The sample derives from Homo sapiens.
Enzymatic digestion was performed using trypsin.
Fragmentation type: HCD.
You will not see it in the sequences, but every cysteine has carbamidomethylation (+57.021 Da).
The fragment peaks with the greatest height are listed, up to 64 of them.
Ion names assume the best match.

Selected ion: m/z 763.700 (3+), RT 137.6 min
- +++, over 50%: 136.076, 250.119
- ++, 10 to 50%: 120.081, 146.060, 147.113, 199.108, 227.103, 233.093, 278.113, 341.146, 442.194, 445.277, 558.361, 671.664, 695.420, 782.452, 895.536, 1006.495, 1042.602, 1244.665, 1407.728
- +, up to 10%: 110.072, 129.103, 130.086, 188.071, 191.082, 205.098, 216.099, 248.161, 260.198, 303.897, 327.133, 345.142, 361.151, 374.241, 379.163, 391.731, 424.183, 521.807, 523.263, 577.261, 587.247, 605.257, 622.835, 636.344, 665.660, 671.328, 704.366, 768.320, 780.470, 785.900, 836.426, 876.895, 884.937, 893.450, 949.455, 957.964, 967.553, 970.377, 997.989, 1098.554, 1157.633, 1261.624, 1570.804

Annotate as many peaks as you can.
110.072 is imm(H), 120.081 is imm(F), 129.103 is y1-H2O, 130.086 is y1-NH3, 136.076 is imm(Y), 147.113 is y1, 199.108 is int(PE-CO), 216.099 is int(NT), 227.103 is int(PE), 250.119 is a2, 260.198 is y2, 278.113 is b2, 327.133 is int(YY), 341.146 is int(PEN), 345.142 is int(ENT), 361.151 is int(NTY-H2O), 374.241 is y3, 379.163 is int(NTY), 391.731 is y7++, 442.194 is int(PENT), 445.277 is y4, 521.807 is y9++, 558.361 is y5, 605.257 is int(PENTY), 622.835 is y11++, 671.328 is y17+++, 671.664 is y17+++ iso1, 695.420 is y6, 704.366 is y12++, 768.320 is int(PENTYY), 782.452 is y7, 785.900 is y13++, 836.426 is y14++, 884.937 is y15-NH3++, 893.450 is y15++, 895.536 is y8, 949.455 is y16-NH3++, 957.964 is y16++, 997.989 is y17-NH3++, 1006.495 is y17++, 1042.602 is y9, 1157.633 is y10, 1244.665 is y11, 1407.728 is y12, 1570.804 is y13

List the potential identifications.
NYPENTYYSN[Deamidated]FISHLANIK
Reliability: 0.99